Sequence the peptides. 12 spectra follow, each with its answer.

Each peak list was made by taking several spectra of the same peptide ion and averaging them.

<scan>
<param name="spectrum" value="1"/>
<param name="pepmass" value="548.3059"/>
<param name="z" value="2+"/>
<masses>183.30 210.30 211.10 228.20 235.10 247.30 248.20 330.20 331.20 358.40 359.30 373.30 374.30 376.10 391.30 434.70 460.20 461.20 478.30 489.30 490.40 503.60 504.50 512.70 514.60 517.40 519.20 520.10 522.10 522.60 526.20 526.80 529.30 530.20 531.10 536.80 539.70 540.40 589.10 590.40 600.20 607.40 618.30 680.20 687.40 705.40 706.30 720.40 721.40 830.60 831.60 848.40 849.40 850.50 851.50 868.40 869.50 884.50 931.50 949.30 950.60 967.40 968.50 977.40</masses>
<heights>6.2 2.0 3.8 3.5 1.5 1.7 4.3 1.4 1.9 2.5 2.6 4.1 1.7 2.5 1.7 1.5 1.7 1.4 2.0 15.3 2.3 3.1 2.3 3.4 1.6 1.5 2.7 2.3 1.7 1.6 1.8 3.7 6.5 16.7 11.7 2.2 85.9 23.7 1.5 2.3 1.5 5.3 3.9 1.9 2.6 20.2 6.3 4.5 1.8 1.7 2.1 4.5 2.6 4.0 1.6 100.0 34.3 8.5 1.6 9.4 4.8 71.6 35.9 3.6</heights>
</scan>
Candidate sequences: {"KVYSEIQTK": 0.99}
Matched intensity: 73% | Cleavages seen: 7 of 8 | From protein: Curved DNA-binding protein (cdb4, Q09184) | Protein positions: 266-274 | Taxon: Schizosaccharomyces pombe
Assignments: 248.20 is y2, 376.10 is y3, 489.30 is y4, 618.30 is y5, 705.40 is y6, 868.40 is y7, 967.40 is y8, 228.20 is b2, 607.40 is b5, 720.40 is b6, 848.40 is b7, 687.40 is y6-H2O, 850.50 is y7-H2O, 211.10 is b2-NH3, 373.30 is b3-H2O, 590.40 is b5-NH3, 539.70 is prec-H2O++, 490.40 is y4 M+1, 706.30 is y6 M+1, 721.40 is b6 M+1, 849.40 is b7 M+1, 851.50 is y7-H2O M+1, 869.50 is y7 M+1, 968.50 is y8 M+1

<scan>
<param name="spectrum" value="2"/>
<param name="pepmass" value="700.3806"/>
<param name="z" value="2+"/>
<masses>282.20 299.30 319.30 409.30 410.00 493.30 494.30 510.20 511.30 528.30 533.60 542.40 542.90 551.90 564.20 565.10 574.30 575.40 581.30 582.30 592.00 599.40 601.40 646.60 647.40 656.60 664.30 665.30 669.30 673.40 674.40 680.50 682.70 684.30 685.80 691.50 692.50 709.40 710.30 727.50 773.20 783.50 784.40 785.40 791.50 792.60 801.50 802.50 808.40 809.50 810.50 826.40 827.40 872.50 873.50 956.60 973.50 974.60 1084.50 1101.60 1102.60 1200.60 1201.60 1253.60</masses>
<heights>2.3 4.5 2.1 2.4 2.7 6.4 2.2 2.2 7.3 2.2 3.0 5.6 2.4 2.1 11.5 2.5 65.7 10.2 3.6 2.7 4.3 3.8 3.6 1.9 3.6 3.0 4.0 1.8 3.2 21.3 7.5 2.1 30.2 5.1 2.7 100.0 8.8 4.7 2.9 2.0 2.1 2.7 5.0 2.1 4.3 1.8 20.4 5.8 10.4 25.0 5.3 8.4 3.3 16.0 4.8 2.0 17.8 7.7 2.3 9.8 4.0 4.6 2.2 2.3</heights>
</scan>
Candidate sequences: {"QAVQTAQVPASTAK": 0.99}
Matched intensity: 76% | Cleavages seen: 8 of 13 | From protein: Ras-like protein 1 (ras1, P08647) | Protein positions: 184-197 | Taxon: Schizosaccharomyces pombe
Assignments: 319.30 is y3, 574.30 is y6, 673.40 is y7, 801.50 is y8, 872.50 is y9, 973.50 is y10, 1101.60 is y11, 1200.60 is y12, 299.30 is b3, 528.30 is b5, 599.40 is b6, 727.50 is b7, 826.40 is b8, 783.50 is y8-H2O, 784.40 is y8-NH3, 956.60 is y10-NH3, 1084.50 is y11-NH3, 282.20 is b3-NH3, 409.30 is b4-H2O, 510.20 is b5-H2O, 511.30 is b5-NH3, 581.30 is b6-H2O, 709.40 is b7-H2O, 808.40 is b8-H2O, 809.50 is b8-NH3, 691.50 is prec-H2O++, 575.40 is y6 M+1, 674.40 is y7 M+1, 785.40 is y8-NH3 M+1, 802.50 is y8 M+1, 810.50 is b8-NH3 M+1, 827.40 is b8 M+1, 873.50 is y9 M+1, 974.60 is y10 M+1, 1102.60 is y11 M+1, 1201.60 is y12 M+1

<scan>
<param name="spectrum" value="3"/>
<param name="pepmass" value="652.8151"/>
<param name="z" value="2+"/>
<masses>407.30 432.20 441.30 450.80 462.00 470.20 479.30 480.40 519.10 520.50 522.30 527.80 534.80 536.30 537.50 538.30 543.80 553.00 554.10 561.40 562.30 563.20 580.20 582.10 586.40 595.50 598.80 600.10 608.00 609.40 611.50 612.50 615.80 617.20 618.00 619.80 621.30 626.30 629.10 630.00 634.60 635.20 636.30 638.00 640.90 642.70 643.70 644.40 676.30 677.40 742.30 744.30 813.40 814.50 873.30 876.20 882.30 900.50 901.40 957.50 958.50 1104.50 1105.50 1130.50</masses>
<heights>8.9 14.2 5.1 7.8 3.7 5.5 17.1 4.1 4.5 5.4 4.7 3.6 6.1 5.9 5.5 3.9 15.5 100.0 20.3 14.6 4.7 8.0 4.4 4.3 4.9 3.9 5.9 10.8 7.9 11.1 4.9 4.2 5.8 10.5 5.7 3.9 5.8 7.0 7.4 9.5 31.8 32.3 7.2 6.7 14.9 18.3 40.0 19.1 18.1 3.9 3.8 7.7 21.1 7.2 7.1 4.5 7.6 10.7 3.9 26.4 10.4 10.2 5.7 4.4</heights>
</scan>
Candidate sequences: {"SLFGSHDESGLR": 0.99}
Matched intensity: 51% | Cleavages seen: 9 of 11 | From protein: Heat shock protein 70 homolog lhs1 (SPAC1F5.06, Q10061) | Protein positions: 542-553 | Taxon: Schizosaccharomyces pombe
Assignments: 432.20 is y4, 561.40 is y5, 676.30 is y6, 813.40 is y7, 407.30 is y7++, 900.50 is y8, 957.50 is y9, 479.30 is y9++, 1104.50 is y10, 553.00 is y10++, 609.40 is y11++, 744.30 is b7, 873.30 is b8, 1130.50 is b11, 543.80 is y10-H2O++, 643.70 is prec-H2O++, 562.30 is y5 M+1, 677.40 is y6 M+1, 814.50 is y7 M+1, 901.40 is y8 M+1, 958.50 is y9 M+1, 1105.50 is y10 M+1

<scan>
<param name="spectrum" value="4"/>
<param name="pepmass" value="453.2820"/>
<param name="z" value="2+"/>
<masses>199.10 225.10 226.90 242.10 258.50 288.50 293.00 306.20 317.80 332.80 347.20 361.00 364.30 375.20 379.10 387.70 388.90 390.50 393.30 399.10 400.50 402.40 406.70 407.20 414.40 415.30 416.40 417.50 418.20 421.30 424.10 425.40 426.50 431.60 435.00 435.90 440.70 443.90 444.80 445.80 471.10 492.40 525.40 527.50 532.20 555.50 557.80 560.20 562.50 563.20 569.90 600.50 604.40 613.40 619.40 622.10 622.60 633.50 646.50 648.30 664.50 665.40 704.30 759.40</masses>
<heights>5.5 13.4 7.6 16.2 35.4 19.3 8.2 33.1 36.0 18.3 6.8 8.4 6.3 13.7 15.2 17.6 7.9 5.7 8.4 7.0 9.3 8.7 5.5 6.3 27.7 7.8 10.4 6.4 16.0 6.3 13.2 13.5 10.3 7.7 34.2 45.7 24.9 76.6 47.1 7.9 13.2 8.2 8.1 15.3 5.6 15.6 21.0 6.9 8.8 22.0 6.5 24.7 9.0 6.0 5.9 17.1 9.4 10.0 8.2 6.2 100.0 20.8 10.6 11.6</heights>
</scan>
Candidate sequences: {"IQHLGPIK": 0.95}
Matched intensity: 32% | Cleavages seen: 5 of 7 | From protein: Vacuolar protein sorting-associated protein 35 (vps35, O74552) | Protein positions: 198-205 | Taxon: Schizosaccharomyces pombe
Assignments: 414.40 is y4, 527.50 is y5, 664.50 is y6, 332.80 is y6++, 242.10 is b2, 379.10 is b3, 492.40 is b4, 646.50 is b6, 759.40 is b7, 225.10 is b2-NH3, 443.90 is prec-H2O++, 415.30 is y4 M+1, 665.40 is y6 M+1

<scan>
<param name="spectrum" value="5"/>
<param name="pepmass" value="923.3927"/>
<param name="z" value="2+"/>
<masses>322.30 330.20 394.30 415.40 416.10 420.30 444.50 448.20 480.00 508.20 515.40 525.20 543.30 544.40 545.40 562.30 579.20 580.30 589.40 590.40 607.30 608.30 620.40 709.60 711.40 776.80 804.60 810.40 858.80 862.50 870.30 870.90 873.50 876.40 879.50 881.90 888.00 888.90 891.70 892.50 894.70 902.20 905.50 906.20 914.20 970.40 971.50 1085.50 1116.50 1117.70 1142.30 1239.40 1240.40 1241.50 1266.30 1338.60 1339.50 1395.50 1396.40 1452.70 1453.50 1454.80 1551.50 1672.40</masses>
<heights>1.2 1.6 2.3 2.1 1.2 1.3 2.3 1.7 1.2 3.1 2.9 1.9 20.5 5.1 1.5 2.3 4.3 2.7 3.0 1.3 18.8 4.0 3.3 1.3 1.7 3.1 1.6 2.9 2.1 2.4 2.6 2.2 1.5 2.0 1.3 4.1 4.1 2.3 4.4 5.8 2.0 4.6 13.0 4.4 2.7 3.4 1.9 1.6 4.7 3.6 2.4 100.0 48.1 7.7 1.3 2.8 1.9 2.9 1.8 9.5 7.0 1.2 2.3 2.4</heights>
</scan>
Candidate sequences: {"M[Oxidation]FVGGVPGDC[Carbamidomethyl]TEEEFR": 0.99}
Matched intensity: 66% | Cleavages seen: 8 of 15 | From protein: Uncharacterized RNA-binding protein C660.15 (SPBC660.15, O94432) | Protein positions: 249-264 | Taxon: Schizosaccharomyces pombe
Assignments: 580.30 is y4, 810.40 is y6, 970.40 is y7, 543.30 is y8++, 1142.30 is y9, 1239.40 is y10, 620.40 is y10++, 1338.60 is y11, 1452.70 is y13, 394.30 is b3, 508.20 is b5, 607.30 is b6, 876.40 is b9, 562.30 is y4-H2O, 589.40 is b6-H2O, 590.40 is b6-H2O M+1, 608.30 is b6 M+1, 971.50 is y7 M+1, 1240.40 is y10 M+1, 1339.50 is y11 M+1, 1453.50 is y13 M+1

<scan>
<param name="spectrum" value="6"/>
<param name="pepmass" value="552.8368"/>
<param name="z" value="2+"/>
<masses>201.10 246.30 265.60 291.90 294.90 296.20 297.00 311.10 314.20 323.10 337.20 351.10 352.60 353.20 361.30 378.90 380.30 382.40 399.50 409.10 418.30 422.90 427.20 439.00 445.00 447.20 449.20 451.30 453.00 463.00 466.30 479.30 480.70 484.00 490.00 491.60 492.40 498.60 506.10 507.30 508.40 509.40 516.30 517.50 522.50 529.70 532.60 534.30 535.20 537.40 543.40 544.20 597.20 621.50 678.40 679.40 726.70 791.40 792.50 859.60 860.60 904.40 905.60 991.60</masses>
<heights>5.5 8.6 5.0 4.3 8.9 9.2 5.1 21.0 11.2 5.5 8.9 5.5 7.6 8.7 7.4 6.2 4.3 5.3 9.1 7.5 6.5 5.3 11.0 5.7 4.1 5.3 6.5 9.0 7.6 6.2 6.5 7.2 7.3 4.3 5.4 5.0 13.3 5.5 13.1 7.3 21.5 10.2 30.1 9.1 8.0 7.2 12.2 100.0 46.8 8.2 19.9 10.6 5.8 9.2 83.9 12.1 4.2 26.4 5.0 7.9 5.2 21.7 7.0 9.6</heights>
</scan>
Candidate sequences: {"ISILGLFDVK": 0.99}
Matched intensity: 37% | Cleavages seen: 8 of 9 | From protein: Uncharacterized derlin-like protein C1687.17c (SPAC1687.17c, O94458) | Protein positions: 139-148 | Taxon: Schizosaccharomyces pombe
Assignments: 246.30 is y2, 361.30 is y3, 508.40 is y4, 621.50 is y5, 311.10 is y5++, 678.40 is y6, 791.40 is y7, 904.40 is y8, 991.60 is y9, 201.10 is b2, 314.20 is b3, 427.20 is b4, 859.60 is b8, 296.20 is b3-H2O, 466.30 is b5-H2O, 679.40 is y6 M+1, 792.50 is y7 M+1, 860.60 is b8 M+1, 905.60 is y8 M+1

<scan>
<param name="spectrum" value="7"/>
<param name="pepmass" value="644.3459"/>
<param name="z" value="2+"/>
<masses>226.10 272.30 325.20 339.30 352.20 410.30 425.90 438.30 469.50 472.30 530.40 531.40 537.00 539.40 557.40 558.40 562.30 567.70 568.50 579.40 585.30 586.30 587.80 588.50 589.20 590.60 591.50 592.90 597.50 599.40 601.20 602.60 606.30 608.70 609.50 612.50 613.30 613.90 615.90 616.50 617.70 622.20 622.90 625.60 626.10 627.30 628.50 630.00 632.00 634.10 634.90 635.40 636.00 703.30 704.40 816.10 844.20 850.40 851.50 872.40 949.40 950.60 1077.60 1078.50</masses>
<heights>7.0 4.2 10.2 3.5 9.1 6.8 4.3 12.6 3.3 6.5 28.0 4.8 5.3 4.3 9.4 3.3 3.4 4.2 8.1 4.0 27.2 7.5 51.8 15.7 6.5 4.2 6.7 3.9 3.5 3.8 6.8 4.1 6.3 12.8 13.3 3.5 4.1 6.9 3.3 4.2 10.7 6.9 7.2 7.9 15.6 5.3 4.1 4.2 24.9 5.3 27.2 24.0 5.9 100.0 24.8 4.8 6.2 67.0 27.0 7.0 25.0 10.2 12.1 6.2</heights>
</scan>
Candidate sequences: {"LPQVFPGNYPR": 0.99}
Matched intensity: 56% | Cleavages seen: 6 of 10 | From protein: Pumilio domain-containing protein C56F2.08c (SPBC56F2.08c, O60059) | Protein positions: 636-646 | Taxon: Schizosaccharomyces pombe
Assignments: 606.30 is y5, 703.30 is y6, 352.20 is y6++, 850.40 is y7, 949.40 is y8, 1077.60 is y9, 539.40 is y9++, 587.80 is y10++, 339.30 is b3, 438.30 is b4, 585.30 is b5, 589.20 is y5-NH3, 410.30 is a4, 635.40 is prec-H2O++, 586.30 is b5 M+1, 704.40 is y6 M+1, 851.50 is y7 M+1, 950.60 is y8 M+1, 1078.50 is y9 M+1

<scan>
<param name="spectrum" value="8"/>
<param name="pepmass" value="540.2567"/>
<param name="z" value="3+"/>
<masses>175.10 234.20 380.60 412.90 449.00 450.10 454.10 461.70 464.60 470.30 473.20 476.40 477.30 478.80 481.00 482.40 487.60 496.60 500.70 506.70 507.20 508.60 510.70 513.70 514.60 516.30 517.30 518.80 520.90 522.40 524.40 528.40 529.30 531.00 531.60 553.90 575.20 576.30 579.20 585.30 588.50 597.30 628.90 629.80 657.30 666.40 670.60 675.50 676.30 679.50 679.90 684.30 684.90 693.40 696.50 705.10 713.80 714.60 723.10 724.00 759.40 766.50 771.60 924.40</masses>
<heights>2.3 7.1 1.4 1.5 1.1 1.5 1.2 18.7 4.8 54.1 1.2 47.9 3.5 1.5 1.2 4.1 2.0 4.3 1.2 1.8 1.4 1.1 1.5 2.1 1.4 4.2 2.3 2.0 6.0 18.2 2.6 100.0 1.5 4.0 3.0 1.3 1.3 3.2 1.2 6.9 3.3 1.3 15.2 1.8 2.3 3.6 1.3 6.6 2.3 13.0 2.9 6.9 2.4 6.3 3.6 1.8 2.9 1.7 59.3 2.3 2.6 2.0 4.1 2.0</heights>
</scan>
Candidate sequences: {"SSSTSESGHPISLDSK": 0.99}
Matched intensity: 45% | Cleavages seen: 8 of 15 | From protein: General negative regulator of transcription subunit 1 (not1, P87112) | Protein positions: 15-30 | Taxon: Schizosaccharomyces pombe
Assignments: 759.40 is y7, 520.90 is y10++, 585.30 is y11++, 628.90 is y12++, 679.50 is y13++, 723.10 is y14++, 175.10 is b2, 666.40 is b7, 693.40 is b14++, 476.40 is y14-H2O+++, 470.30 is b10-H2O++

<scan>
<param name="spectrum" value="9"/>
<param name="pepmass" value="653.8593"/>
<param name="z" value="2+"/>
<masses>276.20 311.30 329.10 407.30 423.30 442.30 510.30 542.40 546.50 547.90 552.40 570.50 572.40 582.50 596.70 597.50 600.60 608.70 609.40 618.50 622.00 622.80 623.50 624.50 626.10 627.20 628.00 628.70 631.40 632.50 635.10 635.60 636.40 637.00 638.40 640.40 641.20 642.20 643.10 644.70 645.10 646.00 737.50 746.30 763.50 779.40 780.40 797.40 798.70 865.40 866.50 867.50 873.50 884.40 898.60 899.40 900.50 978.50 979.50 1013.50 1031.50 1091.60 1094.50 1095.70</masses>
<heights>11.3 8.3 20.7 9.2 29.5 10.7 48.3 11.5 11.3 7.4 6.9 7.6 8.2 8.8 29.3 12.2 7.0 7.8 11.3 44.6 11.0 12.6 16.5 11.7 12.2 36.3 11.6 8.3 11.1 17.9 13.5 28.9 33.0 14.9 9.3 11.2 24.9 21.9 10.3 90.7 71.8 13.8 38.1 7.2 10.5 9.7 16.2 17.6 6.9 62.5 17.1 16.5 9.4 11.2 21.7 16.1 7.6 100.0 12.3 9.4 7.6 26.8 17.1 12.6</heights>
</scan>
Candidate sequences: {"NTIIQNLSFTR": 0.99}
Matched intensity: 46% | Cleavages seen: 8 of 10 | From protein: Transcription initiation factor TFIID subunit taf73 (taf73, O74319) | Protein positions: 622-632 | Taxon: Schizosaccharomyces pombe
Assignments: 276.20 is y2, 423.30 is y3, 510.30 is y4, 623.50 is y5, 737.50 is y6, 865.40 is y7, 978.50 is y8, 1091.60 is y9, 546.50 is y9++, 329.10 is b3, 442.30 is b4, 570.50 is b5, 797.40 is b7, 884.40 is b8, 1031.50 is b9, 311.30 is b3-H2O, 552.40 is b5-H2O, 779.40 is b7-H2O, 780.40 is b7-NH3, 1013.50 is b9-H2O, 644.70 is prec-H2O++, 979.50 is y8 M+1

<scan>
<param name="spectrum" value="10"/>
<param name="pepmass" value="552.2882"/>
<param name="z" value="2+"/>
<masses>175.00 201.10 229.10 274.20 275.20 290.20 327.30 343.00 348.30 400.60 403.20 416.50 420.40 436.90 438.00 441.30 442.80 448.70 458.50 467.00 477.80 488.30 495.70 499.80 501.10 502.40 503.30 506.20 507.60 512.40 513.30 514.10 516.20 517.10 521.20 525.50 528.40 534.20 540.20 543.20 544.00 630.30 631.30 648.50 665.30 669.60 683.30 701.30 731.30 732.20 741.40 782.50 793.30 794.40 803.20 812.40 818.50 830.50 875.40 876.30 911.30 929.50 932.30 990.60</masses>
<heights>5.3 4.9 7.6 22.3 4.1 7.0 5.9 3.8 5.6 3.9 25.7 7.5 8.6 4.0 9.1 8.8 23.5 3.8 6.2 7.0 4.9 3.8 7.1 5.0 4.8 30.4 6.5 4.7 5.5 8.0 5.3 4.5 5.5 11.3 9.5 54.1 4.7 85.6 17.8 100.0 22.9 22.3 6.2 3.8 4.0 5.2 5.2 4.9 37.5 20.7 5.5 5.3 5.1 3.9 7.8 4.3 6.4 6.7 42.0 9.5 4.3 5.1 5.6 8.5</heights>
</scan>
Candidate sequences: {"LDGSTQVEVR": 0.99}
Matched intensity: 48% | Cleavages seen: 9 of 9 | From protein: ATP-dependent helicase fft2 (fft2, O74842) | Protein positions: 970-979 | Taxon: Schizosaccharomyces pombe
Assignments: 175.00 is y1, 274.20 is y2, 403.20 is y3, 502.40 is y4, 630.30 is y5, 731.30 is y6, 818.50 is y7, 875.40 is y8, 990.60 is y9, 495.70 is y9++, 229.10 is b2, 701.30 is b7, 830.50 is b8, 929.50 is b9, 683.30 is b7-H2O, 812.40 is b8-H2O, 201.10 is a2, 543.20 is prec-H2O++, 503.30 is y4 M+1, 631.30 is y5 M+1, 732.20 is y6 M+1, 876.30 is y8 M+1

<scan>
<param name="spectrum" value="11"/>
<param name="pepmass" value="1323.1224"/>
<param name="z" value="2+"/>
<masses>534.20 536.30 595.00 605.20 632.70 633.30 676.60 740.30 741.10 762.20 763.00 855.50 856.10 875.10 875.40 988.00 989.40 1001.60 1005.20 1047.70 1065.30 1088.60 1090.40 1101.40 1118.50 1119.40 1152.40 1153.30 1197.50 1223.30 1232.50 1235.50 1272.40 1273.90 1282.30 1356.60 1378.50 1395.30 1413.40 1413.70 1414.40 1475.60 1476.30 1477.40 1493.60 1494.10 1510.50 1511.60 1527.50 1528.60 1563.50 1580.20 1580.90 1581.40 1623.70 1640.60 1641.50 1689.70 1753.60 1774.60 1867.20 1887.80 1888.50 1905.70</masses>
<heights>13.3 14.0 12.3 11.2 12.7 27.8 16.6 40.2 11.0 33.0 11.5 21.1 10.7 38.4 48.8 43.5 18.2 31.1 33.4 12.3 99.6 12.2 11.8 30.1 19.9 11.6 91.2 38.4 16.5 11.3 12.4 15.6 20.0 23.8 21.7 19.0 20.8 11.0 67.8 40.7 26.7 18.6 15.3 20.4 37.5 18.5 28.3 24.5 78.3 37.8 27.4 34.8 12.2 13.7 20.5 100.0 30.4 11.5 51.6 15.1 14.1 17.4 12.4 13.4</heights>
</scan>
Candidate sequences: {"QFC[Carbamidomethyl]DVELILNGGFSPLDGFM[Oxidation]NQK": 0.99}
Matched intensity: 61% | Cleavages seen: 9 of 22 | From protein: Sulfate adenylyltransferase (sua1, P78937) | Protein positions: 36-58 | Taxon: Schizosaccharomyces pombe
Assignments: 536.30 is y4, 740.30 is y6, 1065.30 is y9, 1152.40 is y10, 1356.60 is y12, 1413.40 is y13, 1527.50 is y14, 1640.60 is y15, 1753.60 is y16, 1005.20 is b8, 1118.50 is b9, 1232.50 is b10, 1493.60 is b13, 1905.70 is b17, 1510.50 is y14-NH3, 534.20 is b4-NH3, 762.20 is b6-NH3, 875.10 is b7-NH3, 1101.40 is b9-NH3, 1272.40 is b11-NH3, 1475.60 is b13-H2O, 1563.50 is b14-NH3, 1887.80 is b17-H2O, 1090.40 is a9, 1119.40 is b9 M+1, 1153.30 is y10 M+1, 1511.60 is y14-NH3 M+1, 1528.60 is y14 M+1, 1641.50 is y15 M+1

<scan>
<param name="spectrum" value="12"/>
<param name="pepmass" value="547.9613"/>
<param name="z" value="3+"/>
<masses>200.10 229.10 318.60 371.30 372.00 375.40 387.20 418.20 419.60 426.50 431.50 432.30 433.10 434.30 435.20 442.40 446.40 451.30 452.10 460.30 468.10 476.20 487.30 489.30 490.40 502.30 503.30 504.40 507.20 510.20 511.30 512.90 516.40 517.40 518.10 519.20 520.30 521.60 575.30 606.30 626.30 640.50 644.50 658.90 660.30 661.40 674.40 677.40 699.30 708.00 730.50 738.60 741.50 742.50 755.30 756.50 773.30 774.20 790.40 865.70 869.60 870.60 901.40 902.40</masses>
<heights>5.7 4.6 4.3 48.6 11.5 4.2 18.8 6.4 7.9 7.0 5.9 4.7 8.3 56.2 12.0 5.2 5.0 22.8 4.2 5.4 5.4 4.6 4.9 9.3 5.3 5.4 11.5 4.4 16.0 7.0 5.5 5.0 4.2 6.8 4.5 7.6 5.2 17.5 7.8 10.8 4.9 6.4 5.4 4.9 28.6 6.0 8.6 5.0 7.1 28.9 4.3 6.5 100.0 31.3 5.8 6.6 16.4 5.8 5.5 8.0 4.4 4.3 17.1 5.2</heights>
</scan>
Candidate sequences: {"NISDDDLQPVVSVLK": 0.90}
Matched intensity: 48% | Cleavages seen: 6 of 14 | From protein: Probable coatomer subunit gamma (sec21, P87140) | Protein positions: 299-313 | Taxon: Schizosaccharomyces pombe
Assignments: 446.40 is y4, 644.50 is y6, 741.50 is y7, 371.30 is y7++, 869.60 is y8, 708.00 is y13++, 660.30 is b6, 773.30 is b7, 387.20 is b7++, 901.40 is b8, 451.30 is b8++, 200.10 is a2, 661.40 is b6 M+1, 742.50 is y7 M+1, 774.20 is b7 M+1, 902.40 is b8 M+1

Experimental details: Origin (species): Schizosaccharomyces pombe. Fragment ions were generated by CID. Fragment tolerance: 0.5 m/z.